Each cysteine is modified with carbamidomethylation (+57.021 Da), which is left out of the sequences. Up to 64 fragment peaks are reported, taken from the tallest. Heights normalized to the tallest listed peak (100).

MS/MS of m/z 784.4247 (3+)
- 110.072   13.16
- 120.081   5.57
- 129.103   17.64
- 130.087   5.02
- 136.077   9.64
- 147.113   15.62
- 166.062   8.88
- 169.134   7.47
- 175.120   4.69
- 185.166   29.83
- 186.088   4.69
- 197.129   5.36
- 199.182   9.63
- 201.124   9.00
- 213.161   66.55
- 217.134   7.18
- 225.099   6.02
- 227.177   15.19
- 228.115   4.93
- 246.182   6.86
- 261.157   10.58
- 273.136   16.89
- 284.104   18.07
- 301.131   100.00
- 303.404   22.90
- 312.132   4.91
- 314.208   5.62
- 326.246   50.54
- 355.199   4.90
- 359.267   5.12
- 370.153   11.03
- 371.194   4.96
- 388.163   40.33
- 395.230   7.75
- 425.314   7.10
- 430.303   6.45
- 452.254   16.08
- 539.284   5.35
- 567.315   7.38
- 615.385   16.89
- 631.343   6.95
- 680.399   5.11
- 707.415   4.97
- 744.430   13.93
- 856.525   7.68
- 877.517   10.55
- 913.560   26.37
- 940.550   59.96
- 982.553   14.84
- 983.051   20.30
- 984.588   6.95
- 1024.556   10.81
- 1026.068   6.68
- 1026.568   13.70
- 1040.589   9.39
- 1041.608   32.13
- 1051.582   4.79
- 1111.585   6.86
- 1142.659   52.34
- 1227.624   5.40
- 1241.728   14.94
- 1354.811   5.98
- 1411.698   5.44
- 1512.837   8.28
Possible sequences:
1. YHSPPEKPFSLQPVLEQINK, probable
Theoretical neutral mass: 2350.2321 Da
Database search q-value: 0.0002
Precursor neutral mass: 2350.252 Da
Peak annotations:
- 110.072   13.16 = immonium H
- 120.081   5.57 = immonium F
- 129.103   17.64 = y1-H2O
- 130.087   5.02 = y1-NH3
- 136.077   9.64 = immonium Y
- 147.113   15.62 = y1
- 166.062   8.88 = ?
- 169.134   7.47 = ?
- 175.120   4.69 = ?
- 185.166   29.83 = ?
- 186.088   4.69 = ?
- 197.129   5.36 = ?
- 199.182   9.63 = ?
- 201.124   9.00 = ?
- 213.161   66.55 = ?
- 217.134   7.18 = ?
- 225.099   6.02 = ?
- 227.177   15.19 = ?
- 228.115   4.93 = ?
- 246.182   6.86 = ?
- 261.157   10.58 = y2
- 273.136   16.89 = a2
- 284.104   18.07 = ?
- 301.131   100.00 = b2
- 303.404   22.90 = ?
- 312.132   4.91 = ?
- 314.208   5.62 = ?
- 326.246   50.54 = ?
- 355.199   4.90 = int PEK
- 359.267   5.12 = ?
- 370.153   11.03 = b3-H2O
- 371.194   4.96 = int LEQ
- 388.163   40.33 = b3
- 395.230   7.75 = ?
- 425.314   7.10 = ?
- 430.303   6.45 = ?
- 452.254   16.08 = int PPEK
- 539.284   5.35 = ?
- 567.315   7.38 = int PVLEQ
- 615.385   16.89 = ?
- 631.343   6.95 = y5
- 680.399   5.11 = int PVLEQI
- 707.415   4.97 = ?
- 744.430   13.93 = y6
- 856.525   7.68 = ?
- 877.517   10.55 = ?
- 913.560   26.37 = ?
- 940.550   59.96 = y8
- 982.553   14.84 = y17++
- 983.051   20.30 = y17++ M+1
- 984.588   6.95 = ?
- 1024.556   10.81 = ?
- 1026.068   6.68 = y18++
- 1026.568   13.70 = y18++ M+1
- 1040.589   9.39 = ?
- 1041.608   32.13 = ?
- 1051.582   4.79 = y9-NH3
- 1111.585   6.86 = ?
- 1142.659   52.34 = ?
- 1227.624   5.40 = ?
- 1241.728   14.94 = ?
- 1354.811   5.98 = ?
- 1411.698   5.44 = b12
- 1512.837   8.28 = y13
Probably co-isolated: VILVTGAGAGIGQALVK [z=2] - b2 213.161, y2 246.182, b3 326.246, y3 359.267, b4 425.314, y4 430.303, y6 615.385, y9 856.525, y11 984.588, y12 1041.608, y13 1142.659, y14 1241.728, y15 1354.811

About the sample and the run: The origin of the sample is Drosophila melanogaster. Enzyme used for proteolysis: trypsin. Peptides were fragmented with HCD.